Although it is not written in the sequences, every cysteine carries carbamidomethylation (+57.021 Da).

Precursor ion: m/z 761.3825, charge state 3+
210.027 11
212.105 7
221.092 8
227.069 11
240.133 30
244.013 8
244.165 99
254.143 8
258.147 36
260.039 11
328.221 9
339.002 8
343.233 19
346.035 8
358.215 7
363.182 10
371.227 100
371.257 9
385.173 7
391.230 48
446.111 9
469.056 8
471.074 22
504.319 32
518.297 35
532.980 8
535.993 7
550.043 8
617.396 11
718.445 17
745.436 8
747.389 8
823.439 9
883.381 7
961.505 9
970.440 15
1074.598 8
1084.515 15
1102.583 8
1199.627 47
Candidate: NFHELDDVLPNIQVVDASEK
Estimated probability: 90%
Chemical formula: C100H156N26O35
Monoisotopic mass: 2281.1226 Da
Mass error: +1.3 ppm
Share of listed intensity explained: 17%
Cleavages seen: 5 of 19
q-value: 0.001
Protein match: MIOREX complex component 6 (MRX6, P48564)
Observed mass: 2281.126 Da
Peak assignments:
363.182	y3
747.389	y7
1102.583	y10
1199.627	y11
970.440	b8
258.147	y2-18

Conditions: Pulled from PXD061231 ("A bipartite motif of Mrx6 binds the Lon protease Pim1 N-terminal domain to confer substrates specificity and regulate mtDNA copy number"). Organism of origin: Saccharomyces cerevisiae. Experimental condition: material: mitochondria. Digestion was done with trypsin. MS used: impact II. Charge deconvolution was applied to those fragments whose charge was readable.